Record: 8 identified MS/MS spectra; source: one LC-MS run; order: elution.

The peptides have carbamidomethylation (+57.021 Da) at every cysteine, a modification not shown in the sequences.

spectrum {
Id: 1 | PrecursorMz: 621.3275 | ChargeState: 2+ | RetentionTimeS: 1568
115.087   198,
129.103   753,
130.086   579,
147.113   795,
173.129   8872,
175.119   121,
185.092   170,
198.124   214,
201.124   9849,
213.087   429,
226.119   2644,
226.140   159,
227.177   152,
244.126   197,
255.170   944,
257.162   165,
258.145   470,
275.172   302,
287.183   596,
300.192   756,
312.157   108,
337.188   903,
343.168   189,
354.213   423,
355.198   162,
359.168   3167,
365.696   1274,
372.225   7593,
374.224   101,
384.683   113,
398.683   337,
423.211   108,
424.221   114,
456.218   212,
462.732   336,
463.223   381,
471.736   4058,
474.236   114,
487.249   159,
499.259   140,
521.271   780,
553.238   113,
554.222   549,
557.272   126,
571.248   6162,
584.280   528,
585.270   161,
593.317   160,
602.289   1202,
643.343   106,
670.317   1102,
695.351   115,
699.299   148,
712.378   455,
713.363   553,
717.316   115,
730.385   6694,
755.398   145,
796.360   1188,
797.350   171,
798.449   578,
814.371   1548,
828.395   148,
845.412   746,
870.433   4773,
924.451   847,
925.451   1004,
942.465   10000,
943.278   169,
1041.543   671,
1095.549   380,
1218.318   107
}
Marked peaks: y1 at 147.113; y2 at 275.172; y3 at 372.225; y4 at 487.249; y6 at 730.385; y6 2+ at 365.696; y7 at 845.412; y7 2+ at 423.211; y8 at 942.465; y8 2+ at 471.736; y9 at 1041.543; y9 2+ at 521.271; b2 at 201.124; b3 at 300.192; b7 at 755.398; b8 at 870.433; b10 at 1095.549; y1-H2O at 129.103; y1-NH3 at 130.086; y2-H2O at 257.162; y2-NH3 at 258.145; y3-H2O at 354.213; y3-NH3 at 355.198; y6-H2O at 712.378; y6-NH3 at 713.363; y8-H2O at 924.451; y8-H2O 2+ at 462.732; y8-NH3 2+ at 463.223; a2 at 173.129; int(PD-CO) at 185.092; int(PQ-CO) at 198.124; int(PD) at 213.087; int(PQ) at 226.119; int(VPD) at 312.157; int(DSR) at 359.168; int(PDSR) at 456.218; int(PDSRD) at 571.248
Candidates, best first:
- SLVPDSRDPQK (very strong)
Modified residues: none; Protein's organism: Homo sapiens; Precursor neutral mass: 1240.640 Da

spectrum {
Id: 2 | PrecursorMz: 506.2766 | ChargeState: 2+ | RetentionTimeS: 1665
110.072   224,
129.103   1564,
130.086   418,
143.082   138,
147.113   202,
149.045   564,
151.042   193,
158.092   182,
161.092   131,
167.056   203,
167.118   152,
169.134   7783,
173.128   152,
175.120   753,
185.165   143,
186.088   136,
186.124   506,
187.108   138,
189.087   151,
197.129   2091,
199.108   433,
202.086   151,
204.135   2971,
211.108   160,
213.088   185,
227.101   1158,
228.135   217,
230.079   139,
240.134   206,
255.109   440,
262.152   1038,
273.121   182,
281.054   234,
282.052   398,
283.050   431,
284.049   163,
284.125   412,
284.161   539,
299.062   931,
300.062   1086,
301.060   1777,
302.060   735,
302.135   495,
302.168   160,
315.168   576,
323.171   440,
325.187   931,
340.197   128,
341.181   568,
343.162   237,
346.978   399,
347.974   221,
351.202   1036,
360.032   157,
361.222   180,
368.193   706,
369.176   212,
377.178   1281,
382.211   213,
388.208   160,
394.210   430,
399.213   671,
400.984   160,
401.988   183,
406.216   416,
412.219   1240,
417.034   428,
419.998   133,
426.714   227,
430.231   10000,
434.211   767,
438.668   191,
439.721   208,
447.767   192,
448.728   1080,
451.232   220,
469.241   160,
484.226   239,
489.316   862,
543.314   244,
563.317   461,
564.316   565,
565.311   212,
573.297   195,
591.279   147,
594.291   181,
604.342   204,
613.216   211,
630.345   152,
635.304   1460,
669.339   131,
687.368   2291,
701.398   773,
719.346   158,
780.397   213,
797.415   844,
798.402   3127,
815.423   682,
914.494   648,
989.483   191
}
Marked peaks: y1 at 147.113; y2 at 204.135; y4 at 430.231; y5 at 543.314; y6 at 630.345; y7 at 687.368; y8 at 815.423; y9 at 914.494; b2 at 197.129; b3 at 325.187; b4 at 382.211; b5 at 469.241; y1-H2O at 129.103; y1-NH3 at 130.086; y2-H2O at 186.124; y2-NH3 at 187.108; y3-H2O at 315.168; y4-H2O at 412.219; y8-H2O at 797.415; y8-NH3 at 798.402; y8-H2O 2+ at 399.213; b5-H2O at 451.232; b6-H2O at 564.316; a2 at 169.134; int(QG-CO) at 158.092; int(QG) at 186.088; int(PE-CO) at 199.108; int(PE) at 227.101; int(VQ) at 228.135; int(QGS-H2O) at 255.109; int(QGS) at 273.121; int(PEG) at 284.125
Candidates, best first:
- PVQGSIPEGK (very strong)
Modified residues: none; Protein's organism: Homo sapiens; Precursor neutral mass: 1010.539 Da

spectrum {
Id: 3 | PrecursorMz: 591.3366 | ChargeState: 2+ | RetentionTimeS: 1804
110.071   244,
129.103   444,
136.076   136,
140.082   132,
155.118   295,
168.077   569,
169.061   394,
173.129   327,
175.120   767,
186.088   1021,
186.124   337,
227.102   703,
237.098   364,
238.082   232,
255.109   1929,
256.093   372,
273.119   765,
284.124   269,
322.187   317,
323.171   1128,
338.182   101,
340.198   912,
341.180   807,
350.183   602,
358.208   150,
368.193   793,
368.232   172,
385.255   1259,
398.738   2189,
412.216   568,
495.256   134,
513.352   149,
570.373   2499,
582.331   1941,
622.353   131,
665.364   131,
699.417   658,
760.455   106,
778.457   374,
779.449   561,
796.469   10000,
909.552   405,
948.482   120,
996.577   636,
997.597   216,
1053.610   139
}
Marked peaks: y1 at 175.120; y3 at 385.255; y4 at 513.352; y5 at 570.373; y6 at 699.417; y7 at 796.469; y7 2+ at 398.738; y8 at 909.552; y9 at 996.577; y10 at 1053.610; b2 at 186.088; b3 at 273.119; y3-NH3 at 368.232; y7-H2O at 778.457; y7-NH3 at 779.449; b2-H2O at 168.077; b2-NH3 at 169.061; b3-H2O at 255.109; b3-NH3 at 256.093; b4-H2O at 368.193; parent-H2O 2+ at 582.331; int(GK) at 186.124; int(PE) at 227.102; int(PEG) at 284.124; int(PEGKPL) at 622.353
Candidates, best first:
- QGSIPEGKPLR (very strong)
Modified residues: none; Protein's organism: Homo sapiens; Precursor neutral mass: 1180.659 Da

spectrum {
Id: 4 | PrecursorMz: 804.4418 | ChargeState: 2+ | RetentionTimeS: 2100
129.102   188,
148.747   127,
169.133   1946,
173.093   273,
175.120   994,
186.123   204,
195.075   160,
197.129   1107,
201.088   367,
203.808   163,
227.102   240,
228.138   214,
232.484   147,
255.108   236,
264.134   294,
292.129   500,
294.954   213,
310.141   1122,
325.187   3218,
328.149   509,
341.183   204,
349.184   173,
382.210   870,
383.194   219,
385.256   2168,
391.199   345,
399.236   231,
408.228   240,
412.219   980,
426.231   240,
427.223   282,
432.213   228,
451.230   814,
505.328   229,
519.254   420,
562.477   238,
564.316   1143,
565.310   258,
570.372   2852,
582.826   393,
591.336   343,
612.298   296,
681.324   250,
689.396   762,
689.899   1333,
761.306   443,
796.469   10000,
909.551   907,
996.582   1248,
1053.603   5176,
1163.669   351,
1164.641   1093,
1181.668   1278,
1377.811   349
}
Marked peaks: y1 at 175.120; y3 at 385.256; y5 at 570.372; y7 at 796.469; y8 at 909.551; y9 at 996.582; y10 at 1053.603; y11 at 1181.668; y11 2+ at 591.336; y13 2+ at 689.396; b3 at 328.149; b4 at 427.223; b6 at 612.298; y11-NH3 at 1164.641; y11-NH3 2+ at 582.826; b3-H2O at 310.141; b7-H2O at 681.324; int(PV-CO) at 169.133; int(GK) at 186.123; int(PV) at 197.129; int(PE) at 227.102; int(PVQ) at 325.187; int(PVQG) at 382.210; int(PEGK) at 412.219
Candidates, best first:
- [Acetyl]-STPVQGSIPEGKPLR (very strong)
Modified residues: acetylation on the N-terminus; Protein's organism: Homo sapiens; Precursor neutral mass: 1606.869 Da

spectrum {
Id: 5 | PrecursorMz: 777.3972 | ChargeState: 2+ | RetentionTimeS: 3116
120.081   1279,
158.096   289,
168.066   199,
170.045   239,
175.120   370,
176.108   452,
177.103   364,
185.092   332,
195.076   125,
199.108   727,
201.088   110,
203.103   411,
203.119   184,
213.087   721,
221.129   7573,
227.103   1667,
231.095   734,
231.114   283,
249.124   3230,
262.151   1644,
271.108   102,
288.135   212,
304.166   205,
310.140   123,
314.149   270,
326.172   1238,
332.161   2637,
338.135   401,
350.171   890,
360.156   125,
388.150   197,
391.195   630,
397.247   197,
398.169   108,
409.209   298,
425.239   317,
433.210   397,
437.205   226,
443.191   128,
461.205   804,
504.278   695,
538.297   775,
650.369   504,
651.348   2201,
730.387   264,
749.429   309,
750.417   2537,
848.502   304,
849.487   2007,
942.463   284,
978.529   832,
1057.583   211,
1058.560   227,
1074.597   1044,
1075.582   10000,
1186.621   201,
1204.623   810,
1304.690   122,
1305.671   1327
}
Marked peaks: y1 at 175.120; y2 at 262.151; y3 at 391.195; y4 at 504.278; y5 at 651.348; y6 at 750.417; y7 at 849.487; y8 at 978.529; y9 at 1075.582; y9 2+ at 538.297; y10 at 1204.623; y11 at 1305.671; b2 at 249.124; b3 at 350.171; y9-NH3 at 1058.560; y10-H2O at 1186.621; b2-H2O at 231.114; b3-H2O at 332.161; b4-H2O at 461.205; a2 at 221.129; int(EP-CO) at 199.108; int(EP) at 227.103; int(PEV) at 326.172; int(PEVV) at 425.239; Imm-F at 120.081
Candidates, best first:
- TFTEPEVVFLQ[Deamidated]SR (very strong)
Modified residues: deamidation on Q11; Protein's organism: Homo sapiens; Precursor neutral mass: 1552.780 Da

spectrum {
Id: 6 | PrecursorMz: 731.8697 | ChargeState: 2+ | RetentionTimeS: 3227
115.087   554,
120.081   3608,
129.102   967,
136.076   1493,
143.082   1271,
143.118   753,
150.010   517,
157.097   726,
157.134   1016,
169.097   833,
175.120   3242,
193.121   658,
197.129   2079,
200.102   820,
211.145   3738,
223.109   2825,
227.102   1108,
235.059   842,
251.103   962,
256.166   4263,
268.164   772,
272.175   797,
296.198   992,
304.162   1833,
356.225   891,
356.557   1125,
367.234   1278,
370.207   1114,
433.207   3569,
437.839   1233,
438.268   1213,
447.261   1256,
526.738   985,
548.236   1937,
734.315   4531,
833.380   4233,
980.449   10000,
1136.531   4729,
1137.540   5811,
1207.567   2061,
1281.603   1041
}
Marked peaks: y1 at 175.120; y2 at 304.162; y3 at 433.207; y4 at 548.236; y5 at 734.315; y6 at 833.380; y7 at 980.449; y9 at 1136.531; y10 at 1207.567; b2 at 143.082; b3 at 256.166; a2 at 115.087; int(GV-CO) at 129.102; int(GV) at 157.097; Imm-F at 120.081; y9 isotope at 1137.540
Candidates, best first:
- AALAGVFVWDEER (very strong)
Modified residues: none; Protein's organism: Homo sapiens; Precursor neutral mass: 1461.725 Da

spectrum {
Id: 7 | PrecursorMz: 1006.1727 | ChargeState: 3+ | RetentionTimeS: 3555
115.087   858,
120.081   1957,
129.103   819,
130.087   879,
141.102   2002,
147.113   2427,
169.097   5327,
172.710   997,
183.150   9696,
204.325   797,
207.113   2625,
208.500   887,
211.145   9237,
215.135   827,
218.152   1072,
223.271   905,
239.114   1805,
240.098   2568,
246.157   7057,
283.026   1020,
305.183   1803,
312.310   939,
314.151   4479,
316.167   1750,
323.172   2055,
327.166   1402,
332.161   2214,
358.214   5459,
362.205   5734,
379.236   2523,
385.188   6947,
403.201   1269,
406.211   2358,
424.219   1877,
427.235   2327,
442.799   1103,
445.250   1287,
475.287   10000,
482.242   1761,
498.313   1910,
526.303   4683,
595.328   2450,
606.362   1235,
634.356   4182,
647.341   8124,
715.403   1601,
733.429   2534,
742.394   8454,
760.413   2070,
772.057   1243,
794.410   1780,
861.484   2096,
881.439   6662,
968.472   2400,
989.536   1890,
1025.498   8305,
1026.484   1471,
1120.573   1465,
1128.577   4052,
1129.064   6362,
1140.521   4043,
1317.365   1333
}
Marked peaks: y1 at 147.113; y2 at 218.152; y3 at 305.183; y4 at 362.205; y5 at 475.287; y7 at 647.341; y8 at 794.410; y9 at 881.439; y10 at 968.472; y11 at 1025.498; y12 at 1140.521; y22 2+ at 1129.064; b3 at 332.161; b4 at 403.201; b7 at 760.413; y1-H2O at 129.103; y1-NH3 at 130.087; b3-H2O at 314.151; b4-H2O at 385.188; b5-H2O at 482.242; b6-H2O at 595.328; b7-H2O at 742.394; a2 at 207.113; int(PA-CO) at 141.102; int(PA) at 169.097; int(PL-CO) at 183.150; int(PL) at 211.145; int(FPA) at 316.167; int(PPQ) at 323.172; int(PQT) at 327.166; int(PLF) at 358.214; int(PAPL) at 379.236; int(PPQT) at 424.219; int(PAPLF) at 526.303; int(PPQTPL) at 634.356; Imm-F at 120.081
Candidates, best first:
- SFPAPLFPPQTPLVQQQN[Deamidated]GSSFGDLGSAK (very strong)
Modified residues: deamidation on N18; Protein's organism: Homo sapiens; Precursor neutral mass: 3015.496 Da

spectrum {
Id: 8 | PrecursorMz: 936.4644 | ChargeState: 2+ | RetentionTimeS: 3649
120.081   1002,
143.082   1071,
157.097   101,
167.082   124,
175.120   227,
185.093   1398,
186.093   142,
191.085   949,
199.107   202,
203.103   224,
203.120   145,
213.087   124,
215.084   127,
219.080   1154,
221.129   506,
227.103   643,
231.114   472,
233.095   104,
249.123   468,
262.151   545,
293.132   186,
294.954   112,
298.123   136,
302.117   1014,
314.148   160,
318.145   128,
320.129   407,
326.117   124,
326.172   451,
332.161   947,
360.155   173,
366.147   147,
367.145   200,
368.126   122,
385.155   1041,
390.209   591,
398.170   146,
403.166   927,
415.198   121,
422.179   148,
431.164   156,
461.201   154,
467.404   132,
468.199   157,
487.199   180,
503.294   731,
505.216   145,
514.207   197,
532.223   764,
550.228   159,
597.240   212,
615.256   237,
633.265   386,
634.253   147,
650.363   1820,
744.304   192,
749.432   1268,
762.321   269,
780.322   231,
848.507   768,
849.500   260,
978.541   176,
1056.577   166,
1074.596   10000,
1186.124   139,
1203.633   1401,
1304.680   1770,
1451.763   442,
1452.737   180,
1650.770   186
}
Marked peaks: y1 at 175.120; y2 at 262.151; y3 at 390.209; y4 at 503.294; y5 at 650.363; y6 at 749.432; y7 at 848.507; y9 at 1074.596; y10 at 1203.633; y11 at 1304.680; y12 at 1451.763; b2 at 219.080; b3 at 320.129; y9-H2O at 1056.577; b3-H2O at 302.117; b4-H2O at 403.166; b5-H2O at 550.228; b7-H2O at 780.322; a2 at 191.085; int(TT-H2O) at 185.093; int(EP-CO) at 199.107; int(TT) at 203.103; int(MT-H2O) at 215.084; int(TF-CO) at 221.129; int(EP) at 227.103; int(TF-H2O) at 231.114; int(MT) at 233.095; int(TF) at 249.123; int(PEV) at 326.172; Imm-F at 120.081
Candidates, best first:
- SMTTFTEPEVVFLQSR (very strong)
Modified residues: none; Protein's organism: Homo sapiens; Precursor neutral mass: 1870.914 Da

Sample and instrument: The sample was obtained from Homo sapiens. Fragmentation technique: HCD.